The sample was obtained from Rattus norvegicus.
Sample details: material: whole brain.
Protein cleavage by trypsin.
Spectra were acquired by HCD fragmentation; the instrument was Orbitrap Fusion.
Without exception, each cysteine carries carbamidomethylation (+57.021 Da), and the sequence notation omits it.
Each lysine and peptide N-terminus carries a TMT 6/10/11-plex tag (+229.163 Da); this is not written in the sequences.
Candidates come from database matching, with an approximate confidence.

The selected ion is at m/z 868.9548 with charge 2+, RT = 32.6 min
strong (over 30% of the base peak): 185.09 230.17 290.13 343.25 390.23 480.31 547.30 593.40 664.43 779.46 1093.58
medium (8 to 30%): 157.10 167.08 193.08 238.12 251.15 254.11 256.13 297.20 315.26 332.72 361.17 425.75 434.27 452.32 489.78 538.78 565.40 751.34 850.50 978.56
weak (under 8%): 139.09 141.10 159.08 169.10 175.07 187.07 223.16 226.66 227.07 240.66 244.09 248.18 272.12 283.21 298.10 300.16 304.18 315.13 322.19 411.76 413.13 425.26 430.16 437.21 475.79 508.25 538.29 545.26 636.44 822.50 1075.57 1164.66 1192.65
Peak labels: 193.08 = y2 +SS, 290.13 = y3 +P, 361.17 = y4 +A, 545.26 = y6 +PS, 343.25 = b1 +L, 480.31 = b2 +H, 593.40 = b3 +L, 664.43 = b4 +A, 779.46 = b5 +D, 850.50 = b6 +A, 978.56 = b7 +Q, 489.78 = b7 2+, 1093.58 = b8 +D, 547.30 = b8 2+, 1192.65 = b9 +V, 175.07 = y2-H2O, 272.12 = y3-H2O, 1075.57 = b8-H2O, 538.29 = b8-H2O 2+, 538.78 = b8-NH3 2+, 315.26 = a1, 452.32 = a2, 565.40 = a3, 636.44 = a4, 822.50 = a6, 1164.66 = a9, 141.10 = int AP-CO, 157.10 = int PS-CO, 159.08 = int SA, 167.08 = int PS-H2O, 169.10 = int AP, 185.09 = int PS, 187.07 = int AD, 223.16 = int HL-CO, 238.12 = int PSA-H2O, 244.09 = int QD, 251.15 = int HL, 256.13 = int PSA, 300.16 = int LAD, 315.13 = int DAQ, 322.19 = int HLA, 430.16 = int DAQD, 437.21 = int HLAD, 230.17 = tag ion
First choice: LHLADAQDVPSAPSS
ID confidence: 99%
Chemical formula: C72[13C]4H122N19[15N]O26 | Theoretical neutral mass: 1735.8944 Da | Error: +0.4 ppm | Matched intensity: 80% | Bonds covered: 12 of 14 | From protein: Coiled-coil domain containing 28A (Ccdc28a, Q498D0) | Residues: 170-184 | Precursor neutral mass: 1735.895 Da